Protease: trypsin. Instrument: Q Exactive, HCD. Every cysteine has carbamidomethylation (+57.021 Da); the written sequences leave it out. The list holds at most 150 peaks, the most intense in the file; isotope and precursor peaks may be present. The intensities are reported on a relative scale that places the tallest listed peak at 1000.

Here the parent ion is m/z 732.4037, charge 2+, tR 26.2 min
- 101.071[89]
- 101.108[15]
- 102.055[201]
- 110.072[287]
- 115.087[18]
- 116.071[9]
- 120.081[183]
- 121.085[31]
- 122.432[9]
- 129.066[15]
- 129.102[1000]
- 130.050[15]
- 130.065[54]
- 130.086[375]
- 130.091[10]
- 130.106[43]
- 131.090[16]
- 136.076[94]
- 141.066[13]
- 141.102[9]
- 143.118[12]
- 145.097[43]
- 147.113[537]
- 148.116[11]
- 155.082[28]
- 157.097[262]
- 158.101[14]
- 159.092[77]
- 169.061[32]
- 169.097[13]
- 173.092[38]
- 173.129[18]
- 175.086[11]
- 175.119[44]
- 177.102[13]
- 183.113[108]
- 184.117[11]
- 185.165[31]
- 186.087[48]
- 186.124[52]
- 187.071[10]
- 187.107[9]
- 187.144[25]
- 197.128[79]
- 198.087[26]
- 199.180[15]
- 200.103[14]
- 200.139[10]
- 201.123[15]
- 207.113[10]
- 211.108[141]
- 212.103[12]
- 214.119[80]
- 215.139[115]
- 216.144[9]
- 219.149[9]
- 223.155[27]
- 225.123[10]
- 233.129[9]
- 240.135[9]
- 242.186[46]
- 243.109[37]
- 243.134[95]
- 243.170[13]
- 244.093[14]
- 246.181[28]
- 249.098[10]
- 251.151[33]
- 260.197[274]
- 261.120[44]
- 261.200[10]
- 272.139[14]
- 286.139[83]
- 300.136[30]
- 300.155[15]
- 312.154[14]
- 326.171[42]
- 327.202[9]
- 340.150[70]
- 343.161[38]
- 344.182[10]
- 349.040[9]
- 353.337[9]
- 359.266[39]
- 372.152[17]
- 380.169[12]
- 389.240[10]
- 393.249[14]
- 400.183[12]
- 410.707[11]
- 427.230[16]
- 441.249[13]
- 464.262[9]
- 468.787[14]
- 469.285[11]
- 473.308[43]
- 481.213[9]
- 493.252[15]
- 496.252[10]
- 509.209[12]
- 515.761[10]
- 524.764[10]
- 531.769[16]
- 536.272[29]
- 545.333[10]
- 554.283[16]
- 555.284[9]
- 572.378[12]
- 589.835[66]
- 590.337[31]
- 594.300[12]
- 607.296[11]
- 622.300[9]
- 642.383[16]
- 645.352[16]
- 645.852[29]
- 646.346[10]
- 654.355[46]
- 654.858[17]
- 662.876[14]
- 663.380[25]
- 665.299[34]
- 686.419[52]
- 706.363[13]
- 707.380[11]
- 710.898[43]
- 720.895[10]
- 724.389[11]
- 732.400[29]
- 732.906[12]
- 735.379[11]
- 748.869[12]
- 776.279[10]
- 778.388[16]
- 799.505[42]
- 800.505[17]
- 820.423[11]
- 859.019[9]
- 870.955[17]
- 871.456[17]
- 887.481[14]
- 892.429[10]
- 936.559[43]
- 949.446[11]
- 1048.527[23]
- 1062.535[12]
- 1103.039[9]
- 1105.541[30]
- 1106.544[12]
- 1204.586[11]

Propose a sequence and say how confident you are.
#1 (+43.01)-IEGGQHLNVNVLK: 90%

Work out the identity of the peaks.
129.102 -> a1, 147.113 -> y1, 130.086 -> y1-NH3, 110.072 -> imm. H, 260.197 -> y2, 157.097 -> b1, 102.055 -> imm. E, 101.071 -> imm. Q, 286.139 -> b2, 214.119 -> NV internal, 589.835 -> y11 2+, 186.124 -> NV-CO internal, 686.419 -> y6, 186.087 -> GQ internal, 242.186 -> y2-H2O, 654.355 -> y12 2+, 473.308 -> y4, 936.559 -> y8, 799.505 -> y7, 359.266 -> y3, 343.161 -> b3, 243.109 -> GGQ internal, 665.299 -> b6, 251.151 -> HL internal, 169.061 -> EG-H2O internal, 590.337 -> y11 2+ isotope, 1105.541 -> b10, 732.400 -> p 2+, 645.852 -> y12-NH3 2+, 223.155 -> HL-CO internal, 800.505 -> y7 isotope, 654.858 -> y12 2+ isotope, 372.152 -> EGGQ internal, 778.388 -> b7, 645.352 -> y12-H2O 2+, 427.230 -> NVNV internal, 131.090 -> y1-NH3 isotope, 493.252 -> QHLN internal, 101.108 -> imm. K, 158.101 -> b1 isotope, 468.787 -> y8 2+, 244.093 -> EGG internal, 243.170 -> y2-NH3, 441.249 -> LNVN internal, 594.300 -> b11-NH3 2+, 572.378 -> y5, 400.183 -> b4, 1106.544 -> b10 isotope, 380.169 -> GGQH internal, 732.906 -> p 2+ isotope, 148.116 -> y1 isotope, 469.285 -> y8 2+ isotope, 261.200 -> y2 isotope, 892.429 -> b8, 187.071 -> EG internal, 496.252 -> b9 2+, 327.202 -> LNV internal, 464.262 -> HLNV internal

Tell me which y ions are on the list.
y1, y2, y3, y4, y5, y6, y7, y8, y11 and y12.

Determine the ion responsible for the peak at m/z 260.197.
The signal at m/z 260.197 is annotated y2: the last 2 residues (LK), charge 1+.